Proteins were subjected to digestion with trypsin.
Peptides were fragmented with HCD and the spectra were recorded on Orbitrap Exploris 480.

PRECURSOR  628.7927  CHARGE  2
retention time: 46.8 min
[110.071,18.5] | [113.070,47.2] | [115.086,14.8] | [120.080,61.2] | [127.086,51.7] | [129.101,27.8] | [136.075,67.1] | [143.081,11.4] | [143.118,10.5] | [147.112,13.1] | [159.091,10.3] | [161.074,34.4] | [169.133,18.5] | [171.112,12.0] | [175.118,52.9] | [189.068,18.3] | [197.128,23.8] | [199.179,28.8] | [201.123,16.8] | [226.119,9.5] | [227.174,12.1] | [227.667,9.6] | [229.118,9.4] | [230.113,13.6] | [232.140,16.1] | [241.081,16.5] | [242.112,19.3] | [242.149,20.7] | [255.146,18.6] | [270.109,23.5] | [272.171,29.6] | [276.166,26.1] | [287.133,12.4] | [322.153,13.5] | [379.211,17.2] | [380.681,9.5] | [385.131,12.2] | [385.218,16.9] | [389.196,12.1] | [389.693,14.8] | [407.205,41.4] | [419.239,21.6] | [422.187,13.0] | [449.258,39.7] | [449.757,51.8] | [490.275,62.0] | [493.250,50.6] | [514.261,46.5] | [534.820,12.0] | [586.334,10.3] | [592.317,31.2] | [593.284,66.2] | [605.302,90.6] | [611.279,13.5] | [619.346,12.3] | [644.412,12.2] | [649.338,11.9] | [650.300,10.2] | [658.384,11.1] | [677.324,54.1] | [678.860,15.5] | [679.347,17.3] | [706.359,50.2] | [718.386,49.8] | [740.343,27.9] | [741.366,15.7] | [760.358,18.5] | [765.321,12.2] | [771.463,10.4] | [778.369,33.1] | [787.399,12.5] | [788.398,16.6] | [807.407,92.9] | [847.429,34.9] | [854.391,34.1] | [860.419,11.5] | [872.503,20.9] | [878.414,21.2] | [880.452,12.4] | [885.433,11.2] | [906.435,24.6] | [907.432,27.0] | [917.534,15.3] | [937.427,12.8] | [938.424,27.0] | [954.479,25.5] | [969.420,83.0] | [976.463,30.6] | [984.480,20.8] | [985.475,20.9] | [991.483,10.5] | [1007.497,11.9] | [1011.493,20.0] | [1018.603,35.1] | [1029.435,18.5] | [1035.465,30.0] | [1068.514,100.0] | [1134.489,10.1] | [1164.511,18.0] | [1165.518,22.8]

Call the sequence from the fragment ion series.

The precursor at m/z 628.7927, charge 2+, has a neutral mass of 1255.571 Da.

y series, C-terminal end first, starting from the mass of water plus a proton (19.018):
y1 175.118: +156.100 = R
y2 232.140: +57.022 = G
y3 379.211: +147.071 = F
y4 493.250: +114.039 = N
y5 592.317: +99.067 = V
y6 706.359: +114.042 = N
y7 807.407: +101.048 = T
y8 954.479: +147.072 = F
y9 1011.493: +57.014 = G
y10 1068.514: +57.021 = G
End of the y ladder to MH+: 188.06 = possibly G + M, or S + T (order not shown)

So far the sequence reads <gap 188.06>GGFTNVNFGR, with masses in place of the unread parts.

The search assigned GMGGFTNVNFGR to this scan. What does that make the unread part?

GM accounts for the 188.06 gap (calc. 188.062).
Peptide mass: 1255.577 Da (calculated).

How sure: confident, 99%
Peak labels: imm F 120.08, a2 161.07, y1 175.12, b2 189.07, y2 232.14, y3 379.21, y4 493.25, y5 592.32, y6 706.36, y7 807.41, y8 954.48, y9 1011.49, y10 1068.51